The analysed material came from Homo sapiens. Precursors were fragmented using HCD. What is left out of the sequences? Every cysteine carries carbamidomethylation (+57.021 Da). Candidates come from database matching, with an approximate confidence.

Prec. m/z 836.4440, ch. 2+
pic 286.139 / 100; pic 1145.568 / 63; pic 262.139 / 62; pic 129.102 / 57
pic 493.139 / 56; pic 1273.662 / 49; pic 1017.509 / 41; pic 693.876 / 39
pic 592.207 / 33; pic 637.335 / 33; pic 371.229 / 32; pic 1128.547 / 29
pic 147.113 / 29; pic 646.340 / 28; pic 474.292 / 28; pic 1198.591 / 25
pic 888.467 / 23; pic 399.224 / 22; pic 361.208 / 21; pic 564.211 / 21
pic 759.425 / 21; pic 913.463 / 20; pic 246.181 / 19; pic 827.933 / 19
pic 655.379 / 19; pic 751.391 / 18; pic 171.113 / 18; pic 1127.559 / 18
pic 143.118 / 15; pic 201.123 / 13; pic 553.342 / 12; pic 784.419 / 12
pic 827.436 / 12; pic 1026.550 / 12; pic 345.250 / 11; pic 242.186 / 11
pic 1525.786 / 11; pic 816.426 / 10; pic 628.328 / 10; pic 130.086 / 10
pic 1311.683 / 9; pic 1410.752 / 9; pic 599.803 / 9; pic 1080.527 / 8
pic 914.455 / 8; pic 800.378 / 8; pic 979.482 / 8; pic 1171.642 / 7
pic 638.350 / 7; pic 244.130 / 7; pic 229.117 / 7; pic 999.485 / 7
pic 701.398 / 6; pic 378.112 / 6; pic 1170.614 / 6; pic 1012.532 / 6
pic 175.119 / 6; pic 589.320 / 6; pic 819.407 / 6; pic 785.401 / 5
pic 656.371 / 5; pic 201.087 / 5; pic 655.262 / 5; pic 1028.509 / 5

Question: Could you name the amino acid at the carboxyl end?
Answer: K, that is, lysine.

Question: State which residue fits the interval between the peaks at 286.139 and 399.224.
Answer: The step is 113.085; leucine or isoleucine (L/I) has residue mass 113.084 and matches it.

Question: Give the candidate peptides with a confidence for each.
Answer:
1. GLDIKQEELGDLVDK (confidence 99%)

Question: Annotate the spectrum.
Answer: y1 at 147.11, y2 at 262.14, y3 at 361.21, y4 at 474.29, y5 at 589.32, y6 at 646.34, y7 at 759.43, y8 at 888.47, y9 at 1017.51, y10 at 1145.57, y11 at 1273.66, y11^2 at 637.34, y12^2 at 693.88, y13^2 at 751.39, b2 at 171.11, b3 at 286.14, b4 at 399.22, b6 at 655.38, b7 at 784.42, b8 at 913.46, b9 at 1026.55, b11 at 1198.59, b11^2 at 599.80, b12 at 1311.68, b13 at 1410.75, b14 at 1525.79, y1-H2O at 129.10, y1-NH3 at 130.09, y2-H2O at 244.13, y6-H2O at 628.33, y10-H2O at 1127.56, y10-NH3 at 1128.55, b6-NH3 at 638.35, a2 at 143.12, a4 at 371.23, p-H2O^2 at 827.44, p-NH3^2 at 827.93, int. LD-CO at 201.12, int. LD at 229.12, int. IK at 242.19

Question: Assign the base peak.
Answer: The peak at m/z 286.139 is assigned to b3, which represents the first 3 residues (GLD), charge 1+.

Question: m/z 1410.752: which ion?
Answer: Ion: b13. m/z: 1410.752. Corresponds to the first 13 residues (GLDIKQEELGDLV), charge 1+.